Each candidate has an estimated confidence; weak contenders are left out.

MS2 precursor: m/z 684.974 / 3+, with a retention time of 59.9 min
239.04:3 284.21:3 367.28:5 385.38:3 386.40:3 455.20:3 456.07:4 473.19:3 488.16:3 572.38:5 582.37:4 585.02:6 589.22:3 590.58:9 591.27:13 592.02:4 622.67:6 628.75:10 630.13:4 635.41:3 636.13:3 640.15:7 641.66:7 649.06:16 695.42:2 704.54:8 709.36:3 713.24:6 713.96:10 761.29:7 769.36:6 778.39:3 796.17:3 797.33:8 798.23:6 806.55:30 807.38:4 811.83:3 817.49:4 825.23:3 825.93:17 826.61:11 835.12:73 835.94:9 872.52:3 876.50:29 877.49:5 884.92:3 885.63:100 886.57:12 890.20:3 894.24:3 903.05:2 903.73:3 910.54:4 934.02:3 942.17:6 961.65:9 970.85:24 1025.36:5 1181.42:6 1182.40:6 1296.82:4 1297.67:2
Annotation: 284.21 = b3; 367.28 = b4-H2O; 385.38 = b4; 455.20 = y4-H2O; 473.19 = y4; 590.58 = y17^3; 591.27 = y11^2; 649.06 = y12^2; 709.36 = y6; 713.24 = y13^2; 806.55 = y15^2; 835.12 = y16^2; 872.52 = b9; 876.50 = y17-H2O^2; 885.63 = y17^2; 903.05 = b18^2; 910.54 = y8; 942.17 = y18^2; 961.65 = y19-H2O^2; 970.85 = y19^2; 1025.36 = y9; 1181.42 = y11
Best match: IGITGGEEDGVDNSHVSHTE (99%)
PTMs: none
Formula: C83H129N25O36
Protein match: Fructose-bisphosphate aldolase (fba1, P36580)
Precursor neutral mass: 2051.900 Da
Order taken from the database: G6-E7, G10-V11, N13-S14, H15-V16, S17-H18, T19-E20

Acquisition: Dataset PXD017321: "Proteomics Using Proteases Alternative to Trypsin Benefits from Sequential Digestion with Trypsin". The sample under study is from Schizosaccharomyces pombe OY26. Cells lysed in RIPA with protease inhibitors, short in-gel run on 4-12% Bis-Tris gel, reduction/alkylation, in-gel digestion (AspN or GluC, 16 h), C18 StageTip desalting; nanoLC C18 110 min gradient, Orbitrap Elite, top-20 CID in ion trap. Recorded for this sample: strain: oy26; material: whole cell lysate; extract: in-gel digest with GluC. Digestion of the proteins employed Glu-C. Instrument = LTQ Orbitrap Elite; fragmentation = CID. Fragment tolerance: 0.5 m/z.